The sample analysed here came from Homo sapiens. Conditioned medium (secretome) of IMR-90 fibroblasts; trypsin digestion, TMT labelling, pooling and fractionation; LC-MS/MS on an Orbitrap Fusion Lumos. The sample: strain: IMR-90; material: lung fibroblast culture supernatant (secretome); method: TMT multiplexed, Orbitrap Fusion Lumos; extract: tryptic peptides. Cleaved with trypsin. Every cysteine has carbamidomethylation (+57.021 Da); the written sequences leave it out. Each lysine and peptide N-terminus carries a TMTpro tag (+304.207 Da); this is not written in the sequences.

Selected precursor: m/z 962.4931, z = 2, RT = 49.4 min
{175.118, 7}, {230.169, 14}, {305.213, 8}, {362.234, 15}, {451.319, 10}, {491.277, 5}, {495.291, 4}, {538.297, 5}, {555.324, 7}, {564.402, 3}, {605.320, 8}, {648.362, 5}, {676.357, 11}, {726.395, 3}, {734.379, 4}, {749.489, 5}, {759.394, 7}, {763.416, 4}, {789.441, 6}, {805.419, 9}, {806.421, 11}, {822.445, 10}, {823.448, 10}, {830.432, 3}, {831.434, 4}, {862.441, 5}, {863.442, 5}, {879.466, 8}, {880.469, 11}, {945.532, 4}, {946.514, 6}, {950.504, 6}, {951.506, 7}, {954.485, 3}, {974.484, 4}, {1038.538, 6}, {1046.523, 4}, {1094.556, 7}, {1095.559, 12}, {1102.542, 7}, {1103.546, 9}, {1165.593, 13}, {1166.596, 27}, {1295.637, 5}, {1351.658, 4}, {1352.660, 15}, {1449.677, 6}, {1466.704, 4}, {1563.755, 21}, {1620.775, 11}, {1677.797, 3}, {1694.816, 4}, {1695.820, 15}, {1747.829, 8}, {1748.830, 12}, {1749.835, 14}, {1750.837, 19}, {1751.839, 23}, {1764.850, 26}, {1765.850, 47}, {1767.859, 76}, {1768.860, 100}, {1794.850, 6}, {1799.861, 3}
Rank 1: no confident match
Neutral mass: 1922.972 Da